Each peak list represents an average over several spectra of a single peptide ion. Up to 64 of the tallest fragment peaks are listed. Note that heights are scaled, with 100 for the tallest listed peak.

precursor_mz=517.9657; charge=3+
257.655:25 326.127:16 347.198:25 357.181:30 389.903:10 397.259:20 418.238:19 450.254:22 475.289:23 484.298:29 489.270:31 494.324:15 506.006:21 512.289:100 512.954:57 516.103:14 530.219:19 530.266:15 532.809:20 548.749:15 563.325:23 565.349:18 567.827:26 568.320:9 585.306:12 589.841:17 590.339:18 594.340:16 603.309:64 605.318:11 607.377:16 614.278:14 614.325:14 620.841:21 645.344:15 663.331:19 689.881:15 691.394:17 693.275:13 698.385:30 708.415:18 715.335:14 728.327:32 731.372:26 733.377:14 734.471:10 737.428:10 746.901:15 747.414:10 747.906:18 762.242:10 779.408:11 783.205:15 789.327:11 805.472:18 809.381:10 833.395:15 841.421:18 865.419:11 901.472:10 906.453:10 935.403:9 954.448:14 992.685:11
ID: RRPGIAGLQNAAATR - very high
PTMs: none | Matched intensity: 41% | Backbone bonds with an ion: 8 of 14
Interpreted peaks: 347.198 (y3), 357.181 (y7-H2O(2+)), 418.238 (y4), 450.254 (b4-NH3), 475.289 (b9(2+)), 489.270 (y5), 512.289 (p-NH3(3+)), 563.325 (b5-NH3), 567.827 (b11(2+)), 568.320 (b11(2+) isotope), 585.306 (y6-H2O), 594.340 (b12-H2O(2+)), 603.309 (y6), 689.881 (y14-NH3(2+)), 691.394 (b7-NH3), 698.385 (y14(2+)), 708.415 (b7), 731.372 (y7), 901.472 (y9)

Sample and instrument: The sample derives from Zea mays. Fragmentation: CID.